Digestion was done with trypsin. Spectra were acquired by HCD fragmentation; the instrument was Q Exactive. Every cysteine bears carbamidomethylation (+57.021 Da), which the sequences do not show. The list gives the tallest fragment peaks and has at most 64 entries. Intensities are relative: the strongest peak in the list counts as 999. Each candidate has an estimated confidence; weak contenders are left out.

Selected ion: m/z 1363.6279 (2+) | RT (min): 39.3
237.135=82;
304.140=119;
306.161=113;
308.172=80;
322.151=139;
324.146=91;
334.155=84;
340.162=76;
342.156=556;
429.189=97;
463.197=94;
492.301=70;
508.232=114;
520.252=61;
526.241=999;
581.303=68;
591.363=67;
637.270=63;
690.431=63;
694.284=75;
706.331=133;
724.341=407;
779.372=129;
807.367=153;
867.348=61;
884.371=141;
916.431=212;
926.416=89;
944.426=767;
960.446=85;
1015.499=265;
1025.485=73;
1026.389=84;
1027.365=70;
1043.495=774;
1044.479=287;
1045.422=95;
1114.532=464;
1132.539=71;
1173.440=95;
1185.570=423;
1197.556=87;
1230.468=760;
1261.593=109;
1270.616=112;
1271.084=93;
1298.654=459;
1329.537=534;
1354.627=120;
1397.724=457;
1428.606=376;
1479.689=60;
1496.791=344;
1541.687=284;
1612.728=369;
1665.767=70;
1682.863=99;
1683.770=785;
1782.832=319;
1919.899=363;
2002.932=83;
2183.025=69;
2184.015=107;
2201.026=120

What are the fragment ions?
342.156 is y2 +HW, 429.189 is y3 +S, 526.241 is y4 +P, 724.341 is y6 +PT, 884.371 is y7 +C, 1173.440 is y9 +EC, 1230.468 is y10 +G, 1329.537 is y11 +V, 1428.606 is y12 +V, 1541.687 is y13 +L, 1612.728 is y14 +A, 1683.770 is y15 +A, 1782.832 is y16 +V, 1919.899 is y17 +H, 960.446 is y17++, 1132.539 is y21++, 334.155 is b2 +WF, 463.197 is b3 +E, 694.284 is b6 +SSG, 807.367 is b7 +I, 944.426 is b8 +H, 1043.495 is b9 +V, 1114.532 is b10 +A, 1185.570 is b11 +A, 1298.654 is b12 +L, 1397.724 is b13 +V, 1496.791 is b14 +V, 1682.863 is b16 +GE, 2002.932 is b18 +CC, 2201.026 is b20 +PT, 1261.593 is b23++ +PSH, 324.146 is y2-H2O, 508.232 is y4-H2O, 706.331 is y6-H2O, 1026.389 is y8-H2O, 1665.767 is y15-H2O, 926.416 is b8-H2O, 1025.485 is b9-H2O, 2183.025 is b20-H2O, 306.161 is a2, 779.372 is a7, 916.431 is a8, 1015.499 is a9, 1354.627 is prec-H2O++, 237.135 is int(HV), 304.140 is int(PSH-H2O), 308.172 is int(GIH), 322.151 is int(PSH), 520.252 is int(PTPSH), 2184.015 is b20-H2O isotope

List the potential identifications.
WFESSGIHVAALVVGECCPTPSHW - secure

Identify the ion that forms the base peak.
The signal at m/z 526.241 corresponds to y4, namely the last 4 residues (PSHW), charge 1+.